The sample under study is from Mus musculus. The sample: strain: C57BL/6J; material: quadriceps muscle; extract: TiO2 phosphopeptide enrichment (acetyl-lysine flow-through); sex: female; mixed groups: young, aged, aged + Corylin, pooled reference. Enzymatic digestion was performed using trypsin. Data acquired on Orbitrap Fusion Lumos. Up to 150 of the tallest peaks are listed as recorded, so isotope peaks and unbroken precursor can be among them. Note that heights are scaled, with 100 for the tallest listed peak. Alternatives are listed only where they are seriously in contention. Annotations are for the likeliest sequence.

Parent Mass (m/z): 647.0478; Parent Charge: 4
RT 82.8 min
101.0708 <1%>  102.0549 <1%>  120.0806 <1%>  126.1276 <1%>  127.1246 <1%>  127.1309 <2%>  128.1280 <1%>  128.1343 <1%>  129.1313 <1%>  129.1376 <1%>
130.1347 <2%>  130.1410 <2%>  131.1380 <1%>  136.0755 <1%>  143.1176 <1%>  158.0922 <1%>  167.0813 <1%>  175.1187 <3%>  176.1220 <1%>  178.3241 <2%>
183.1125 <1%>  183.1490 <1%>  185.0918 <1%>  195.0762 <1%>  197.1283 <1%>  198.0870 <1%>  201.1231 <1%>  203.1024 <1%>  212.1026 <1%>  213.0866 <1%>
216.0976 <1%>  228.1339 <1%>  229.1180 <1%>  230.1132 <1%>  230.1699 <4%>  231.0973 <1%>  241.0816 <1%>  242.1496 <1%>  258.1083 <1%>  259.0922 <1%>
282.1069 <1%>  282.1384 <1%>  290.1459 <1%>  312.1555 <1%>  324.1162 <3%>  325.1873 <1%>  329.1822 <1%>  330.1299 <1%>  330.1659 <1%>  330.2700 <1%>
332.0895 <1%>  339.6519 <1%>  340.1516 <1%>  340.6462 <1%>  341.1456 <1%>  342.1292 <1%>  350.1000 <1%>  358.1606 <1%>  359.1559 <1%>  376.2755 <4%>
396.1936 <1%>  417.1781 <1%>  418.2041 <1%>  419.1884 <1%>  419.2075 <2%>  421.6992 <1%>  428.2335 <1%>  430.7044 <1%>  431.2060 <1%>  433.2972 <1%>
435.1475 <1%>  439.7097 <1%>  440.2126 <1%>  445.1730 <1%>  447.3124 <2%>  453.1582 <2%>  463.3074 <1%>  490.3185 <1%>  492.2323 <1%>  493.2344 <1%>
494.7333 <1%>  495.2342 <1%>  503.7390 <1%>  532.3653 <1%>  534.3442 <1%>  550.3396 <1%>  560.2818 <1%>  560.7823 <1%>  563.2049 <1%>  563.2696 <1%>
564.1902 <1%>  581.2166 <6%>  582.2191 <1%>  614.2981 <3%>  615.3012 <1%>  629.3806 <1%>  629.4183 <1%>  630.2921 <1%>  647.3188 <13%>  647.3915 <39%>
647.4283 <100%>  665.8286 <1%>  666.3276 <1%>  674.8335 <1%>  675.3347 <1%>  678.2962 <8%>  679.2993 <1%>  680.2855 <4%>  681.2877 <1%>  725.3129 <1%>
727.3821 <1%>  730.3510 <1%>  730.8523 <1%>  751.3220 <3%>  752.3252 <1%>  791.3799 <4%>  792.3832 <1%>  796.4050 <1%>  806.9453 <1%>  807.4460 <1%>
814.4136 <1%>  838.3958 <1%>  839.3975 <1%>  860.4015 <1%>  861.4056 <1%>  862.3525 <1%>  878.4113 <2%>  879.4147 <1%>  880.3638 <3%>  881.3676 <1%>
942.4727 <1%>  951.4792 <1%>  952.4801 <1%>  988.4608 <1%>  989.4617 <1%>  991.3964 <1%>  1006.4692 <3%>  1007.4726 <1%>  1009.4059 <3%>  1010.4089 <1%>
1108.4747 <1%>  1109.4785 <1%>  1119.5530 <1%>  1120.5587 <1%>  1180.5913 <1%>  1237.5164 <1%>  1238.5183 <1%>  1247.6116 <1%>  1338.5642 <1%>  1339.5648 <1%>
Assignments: imm(Q) at 101.07 | imm(E) at 102.05 | tag reporter at 126.13 | tag reporter at 127.12 | tag reporter at 127.13 | tag reporter at 128.13 | tag reporter at 128.13 | tag reporter at 129.13 | tag reporter at 129.14 | tag reporter at 130.13 | tag reporter at 130.14 | tag reporter at 131.14 | y1-17 at 158.09 | y1 at 175.12 | y1 13C at 176.12 | internal-LS-18 at 183.11 | internal-SQ-18 at 198.09 | internal-LS at 201.12 | internal-TE-28 at 203.10 | internal-QT-18 at 212.10 | internal-TE-18 at 213.09 | internal-SQ at 216.10 | internal-VQ at 228.13 | internal-DL at 229.12 | internal-QT at 230.11 | cleaved tag at 230.17 | internal-TE at 231.10 | internal-EE-18 at 241.08 | internal-QL at 242.15 | internal-QE at 258.11 | internal-EE at 259.09 | y4-18^2+ at 282.11 | internal-TEV-18 at 312.16 | y2 at 324.12 | internal-LSQ at 329.18 | internal-EEA at 330.13 | internal-TEV at 330.17 | internal-EVE-18 at 340.15 | y5^2+ at 340.65 | internal-QTE-18 at 341.15 | internal-EVE at 358.16 | internal-QTE at 359.16 | b2-64 at 428.23 | y3-18 at 435.15 | y3 at 453.16 | b2 at 492.23 | b2 13C at 493.23 | y4-18 at 563.20 | b3 at 563.27 | y4-17 at 564.19 | y4 at 581.22 | y4 13C at 582.22 | b4-64 at 614.30 | b4-64 13C at 615.30 | b4 at 678.30 | b4 13C at 679.30 | y5 at 680.29 | y5 13C at 681.29 | b5-64 at 727.38 | y6 at 751.32 | y6 13C at 752.33 | b5 at 791.38 | b5 13C at 792.38 | b6-64 at 814.41 | b6-18 at 860.40 | b6-18 13C at 861.41 | y7-18 at 862.35 | b6 at 878.41 | b6 13C at 879.41 | y7 at 880.36 | y7 13C at 881.37 | b7-64 at 942.47 | b7-18 at 988.46 | b7-18 13C at 989.46 | y8-18 at 991.40 | b7 at 1006.47 | b7 13C at 1007.47 | y8 at 1009.41 | y8 13C at 1010.41 | y9 at 1108.47 | y9 13C at 1109.48 | b8 at 1119.55 | b8 13C at 1120.56 | y10 at 1237.52 | y10 13C at 1238.52 | b9 at 1247.61 | y11 at 1338.56 | y11 13C at 1339.56
Proposed peptides:
1. [TMT6plex]-M[Oxidation]DADLSQLQTEVEEAVQEC[Methylthio]R - 0.99
Chemical formula: C101[13C]4H174N27[15N]O41S3
Matched intensity: 37%
Bond coverage: 18 of 19
Organism: Mus musculus
Precursor neutral mass: 2584.162 Da
Order not fixed by the main ion series: M1-D2